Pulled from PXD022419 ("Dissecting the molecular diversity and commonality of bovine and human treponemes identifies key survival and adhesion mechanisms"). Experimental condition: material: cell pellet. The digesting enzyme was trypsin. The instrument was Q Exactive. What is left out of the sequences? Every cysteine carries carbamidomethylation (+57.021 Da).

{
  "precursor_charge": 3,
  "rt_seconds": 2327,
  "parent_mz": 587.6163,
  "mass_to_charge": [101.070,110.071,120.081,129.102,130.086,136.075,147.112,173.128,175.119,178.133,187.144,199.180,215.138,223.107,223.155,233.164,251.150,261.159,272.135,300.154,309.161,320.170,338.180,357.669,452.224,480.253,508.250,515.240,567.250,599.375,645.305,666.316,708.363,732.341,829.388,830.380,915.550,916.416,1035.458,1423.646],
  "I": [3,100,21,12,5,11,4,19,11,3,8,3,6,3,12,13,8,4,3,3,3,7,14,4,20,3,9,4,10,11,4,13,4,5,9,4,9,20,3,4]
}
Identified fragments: 175.12 y1 | 452.22 y3 | 567.25 y4 | 666.32 y5 | 829.39 y6 | 916.42 y7 | 1423.65 y12 | 338.18 b3 | 708.36 b7 | 272.14 y2-NH3 | 1035.46 y8-H2O | 320.17 b3-H2O | 173.13 a2 | 223.16 int(LH-CO) | 251.15 int(LH) | 300.15 int(IEG) | 110.07 immonium H | 136.08 immonium Y
Rank 1: SLHIEGAHSYVDYNR
Assignment confidence: confident, 99%
Modifications: none | Cleavages seen: 8 of 14 | Order not fixed by the main ion series: S1-H3, I4-A7, Y13-N14